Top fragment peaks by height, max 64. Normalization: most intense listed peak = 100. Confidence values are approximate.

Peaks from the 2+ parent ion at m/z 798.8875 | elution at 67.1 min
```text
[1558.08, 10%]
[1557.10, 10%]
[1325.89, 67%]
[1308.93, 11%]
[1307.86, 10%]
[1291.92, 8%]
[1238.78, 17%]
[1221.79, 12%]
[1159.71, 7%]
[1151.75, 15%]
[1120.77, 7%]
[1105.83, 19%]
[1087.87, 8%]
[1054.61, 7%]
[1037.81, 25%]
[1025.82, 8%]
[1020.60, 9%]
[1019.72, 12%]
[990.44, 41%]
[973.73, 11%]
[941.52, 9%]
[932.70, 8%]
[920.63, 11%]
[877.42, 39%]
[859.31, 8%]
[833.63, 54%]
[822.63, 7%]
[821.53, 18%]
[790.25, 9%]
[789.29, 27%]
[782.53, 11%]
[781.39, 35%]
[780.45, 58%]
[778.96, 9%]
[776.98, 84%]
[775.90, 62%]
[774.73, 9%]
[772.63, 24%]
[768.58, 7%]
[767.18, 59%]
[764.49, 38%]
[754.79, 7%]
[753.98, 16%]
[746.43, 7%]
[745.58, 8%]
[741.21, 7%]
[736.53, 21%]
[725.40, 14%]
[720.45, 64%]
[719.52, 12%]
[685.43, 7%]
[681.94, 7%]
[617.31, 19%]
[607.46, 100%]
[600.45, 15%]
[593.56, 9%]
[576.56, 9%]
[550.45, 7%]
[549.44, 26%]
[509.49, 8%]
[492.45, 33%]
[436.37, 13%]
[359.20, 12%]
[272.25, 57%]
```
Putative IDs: {"(cam)-VDSSNGFLIDGYPR": "toss-up", "VD(cam)SSNGFLIDGYPR": "long shot"}
Same sequence; the site is what is uncertain.
Measured neutral mass: 1595.760 Da
Fragment annotation, assuming the first: 492.45 is y4, 607.46 is y5, 720.45 is y6, 833.63 is y7, 1037.81 is y9, 1151.75 is y10, 576.56 is y10++, 1238.78 is y11, 1325.89 is y12, 359.20 is b3, 617.31 is b6, 764.49 is b7, 877.42 is b8, 990.44 is b9, 1105.83 is b10, 1019.72 is y9-H2O, 1221.79 is y11-NH3, 600.45 is b6-NH3, 973.73 is b9-NH3, 736.53 is a7, 272.25 is y2 or b2, 1307.86 is b12-H2O or y12-H2O, 1308.93 is y12-NH3 or b12-NH3, 1020.60 is y9-H2O 13C

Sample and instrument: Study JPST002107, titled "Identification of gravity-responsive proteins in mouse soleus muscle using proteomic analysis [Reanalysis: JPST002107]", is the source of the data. Origin (species): Mus musculus. The sample: strain: C57BL/6J; material: soleus muscle; treatment: spaceflight. Protein cleavage by trypsin. Run on LTQ Orbitrap Elite. MS2 resolution: low (0.5 m/z tolerance).